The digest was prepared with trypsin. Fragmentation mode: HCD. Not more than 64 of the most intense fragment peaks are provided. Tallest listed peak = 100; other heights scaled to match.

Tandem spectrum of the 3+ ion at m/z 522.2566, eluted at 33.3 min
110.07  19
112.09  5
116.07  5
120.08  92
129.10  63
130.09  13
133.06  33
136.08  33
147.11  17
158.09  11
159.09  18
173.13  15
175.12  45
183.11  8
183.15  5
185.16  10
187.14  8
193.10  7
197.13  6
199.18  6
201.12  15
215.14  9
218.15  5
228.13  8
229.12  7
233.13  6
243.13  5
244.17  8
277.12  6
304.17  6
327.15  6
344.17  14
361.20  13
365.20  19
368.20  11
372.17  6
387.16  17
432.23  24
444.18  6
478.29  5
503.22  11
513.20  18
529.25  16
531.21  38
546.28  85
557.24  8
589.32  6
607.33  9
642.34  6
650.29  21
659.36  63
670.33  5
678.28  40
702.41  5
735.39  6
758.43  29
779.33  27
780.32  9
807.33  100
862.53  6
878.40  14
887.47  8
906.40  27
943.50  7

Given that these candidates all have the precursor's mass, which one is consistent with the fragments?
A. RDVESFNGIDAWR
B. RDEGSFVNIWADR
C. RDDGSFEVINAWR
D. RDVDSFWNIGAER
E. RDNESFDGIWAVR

Answer: C
A count of matched b and y ions gives 3 for A, 1 for B, 13 for C, 2 for D and 1 for E.

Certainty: firm, 99%
Annotation: y1 +R at 175.12, y2 +W at 361.20, y3 +A at 432.23, y4 +N at 546.28, y5 +I at 659.36, y6 +V at 758.43, y7 +E at 887.47, b3 +RDD at 387.16, b4 +G at 444.18, b5 +S at 531.21, b6 +F at 678.28, b7 +E at 807.33, b8 +V at 906.40, y1-NH3 at 158.09, y2-NH3 at 344.17, y4-NH3 at 529.25, y5-NH3 at 642.34, b5-H2O at 513.20, a5 at 503.22, a6 at 650.29, a7 at 779.33, a8 at 878.40, internal-EV-CO at 201.12, internal-IN at 228.13, internal-EV at 229.12, internal-FE at 277.12, imm(R-NH3) at 112.09, imm(F) at 120.08, imm(W) at 159.09